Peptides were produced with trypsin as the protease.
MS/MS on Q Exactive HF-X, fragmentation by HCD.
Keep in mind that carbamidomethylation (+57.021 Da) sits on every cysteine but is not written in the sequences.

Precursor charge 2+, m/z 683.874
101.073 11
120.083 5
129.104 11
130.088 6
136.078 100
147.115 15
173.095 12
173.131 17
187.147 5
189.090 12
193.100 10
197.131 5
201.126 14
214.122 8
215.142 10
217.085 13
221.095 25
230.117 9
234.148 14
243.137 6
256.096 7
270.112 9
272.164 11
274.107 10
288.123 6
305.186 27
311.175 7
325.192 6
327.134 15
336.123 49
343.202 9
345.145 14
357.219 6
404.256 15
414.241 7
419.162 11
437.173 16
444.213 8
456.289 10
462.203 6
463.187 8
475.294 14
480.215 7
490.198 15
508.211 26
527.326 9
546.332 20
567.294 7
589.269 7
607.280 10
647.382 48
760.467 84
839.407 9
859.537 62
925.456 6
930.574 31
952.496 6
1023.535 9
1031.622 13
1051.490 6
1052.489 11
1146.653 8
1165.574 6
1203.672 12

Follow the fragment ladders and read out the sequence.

At charge 2+, a precursor m/z of 683.874 gives a neutral mass of 1365.733 Da.

From a start of water plus a proton (19.018), the y ions read from the C-terminal end:
y1 147.115: +128.097 = K
y2 234.148: +87.033 = S
y3 305.186: +71.038 = A
y4 404.256: +99.070 = V
y5 475.294: +71.038 = A
y6 546.332: +71.038 = A
y7 647.382: +101.050 = T
y8 760.467: +113.085 = L/I
y9 859.537: +99.070 = V
y10 930.574: +71.037 = A
y11 1031.622: +101.048 = T
y12 1146.653: +115.031 = D
y13 1203.672: +57.019 = G
Whole peptide (MH+) minus the last y ion: 163.07 = Y

b series, read from the N-terminus, starting from a proton (1.007):
b2 221.095: +220.088 = a gap consistent with G + Y
b3 336.123: +115.028 = D
b4 437.173: +101.050 = T
b5 508.211: +71.038 = A
b6 607.280: +99.069 = V

Matched peptide: YGDTAVLTAAVASK. Calculated mass: 1365.714 Da. The mass differences alone cannot distinguish L from I.

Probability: 0.99
Fragment annotation: y1 (147.12), y2 (234.15), y3 (305.19), y4 (404.26), y5 (475.29), y6 (546.33), y7 (647.38), y8 (760.47), y9 (859.54), y10 (930.57), y11 (1031.62), y12 (1146.65), y13 (1203.67), b2 (221.10), b3 (336.12), b4 (437.17), b5 (508.21), b6 (607.28), y1-H2O (129.10), y1-NH3 (130.09), b4-H2O (419.16), b5-H2O (490.20), b6-H2O (589.27), a2 (193.10), a5 (480.22), internal TA (173.10), internal LT-CO (187.15), internal DT-CO (189.09), internal LT-H2O (197.13), internal LT (215.14), internal DT (217.09), internal GDT-H2O (256.10), internal DTA-H2O (270.11), internal TAV (272.16), internal GDT (274.11), internal DTA (288.12), internal TAAV (343.20), internal GDTA (345.15), internal LTAA (357.22), Y immonium (136.08)